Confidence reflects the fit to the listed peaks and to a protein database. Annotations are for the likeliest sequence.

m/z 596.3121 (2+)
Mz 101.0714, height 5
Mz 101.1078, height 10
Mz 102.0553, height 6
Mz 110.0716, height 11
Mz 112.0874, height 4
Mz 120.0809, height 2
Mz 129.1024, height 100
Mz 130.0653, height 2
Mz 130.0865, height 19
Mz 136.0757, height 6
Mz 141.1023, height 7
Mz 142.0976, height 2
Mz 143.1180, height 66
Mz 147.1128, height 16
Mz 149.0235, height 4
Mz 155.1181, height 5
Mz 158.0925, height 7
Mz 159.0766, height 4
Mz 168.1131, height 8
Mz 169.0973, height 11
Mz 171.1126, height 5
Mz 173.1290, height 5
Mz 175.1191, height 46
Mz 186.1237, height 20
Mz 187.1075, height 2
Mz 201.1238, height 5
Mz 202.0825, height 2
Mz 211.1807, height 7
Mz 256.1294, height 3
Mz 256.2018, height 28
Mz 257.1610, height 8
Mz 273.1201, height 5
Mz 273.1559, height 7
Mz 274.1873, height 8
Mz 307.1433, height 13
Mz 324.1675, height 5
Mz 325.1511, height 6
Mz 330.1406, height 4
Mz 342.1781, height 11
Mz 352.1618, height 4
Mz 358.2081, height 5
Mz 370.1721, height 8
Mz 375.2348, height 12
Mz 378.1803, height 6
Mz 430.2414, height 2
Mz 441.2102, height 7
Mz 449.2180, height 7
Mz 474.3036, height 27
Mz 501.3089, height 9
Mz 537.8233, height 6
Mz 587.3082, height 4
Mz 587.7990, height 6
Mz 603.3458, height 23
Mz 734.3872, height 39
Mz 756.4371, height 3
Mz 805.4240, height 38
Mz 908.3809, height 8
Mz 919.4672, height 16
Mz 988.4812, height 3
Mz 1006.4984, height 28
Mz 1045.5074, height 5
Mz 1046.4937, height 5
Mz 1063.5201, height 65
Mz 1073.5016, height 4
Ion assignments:
- a1, 101.11
- imm E, 102.06
- imm R-NH3, 112.09
- y1-NH3, 158.09
- b2-H2O, 168.11
- b2-NH3, 169.10
- int. VT-CO, 173.13
- y1, 175.12
- b2, 186.12
- int. VT, 201.12
- int. SN, 202.08
- b3-NH3, 256.13
- y2-NH3, 257.16
- int. SNA, 273.12
- b3, 273.16
- y2, 274.19
- int. GSNA, 330.14
- y3-NH3, 358.21
- b4-NH3, 370.17
- y3, 375.23
- b5-NH3, 441.21
- y4, 474.30
- precursor-H2O^2, 587.31
- precursor-NH3^2, 587.80
- y5, 603.35
- y6, 734.39
- y7, 805.42
- y8, 919.47
- y9-H2O, 988.48
- y9, 1006.50
- y10-H2O, 1045.51
- y10-NH3, 1046.49
- y10, 1063.52
Sequence: KGSNAMEVTVR [almost certain]
Modifications: none
Chemical formula: C48H86N16O17S
Explained intensity: 55%
Backbone bonds with an ion: 10 of 10
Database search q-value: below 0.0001
Stretches of unproven order: none

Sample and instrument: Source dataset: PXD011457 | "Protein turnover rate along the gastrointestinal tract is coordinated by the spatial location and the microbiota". Source organism: Mus musculus. Sample details: fraction: SAX fraction pH 11. The protease used was trypsin. Fragmentation type: HCD.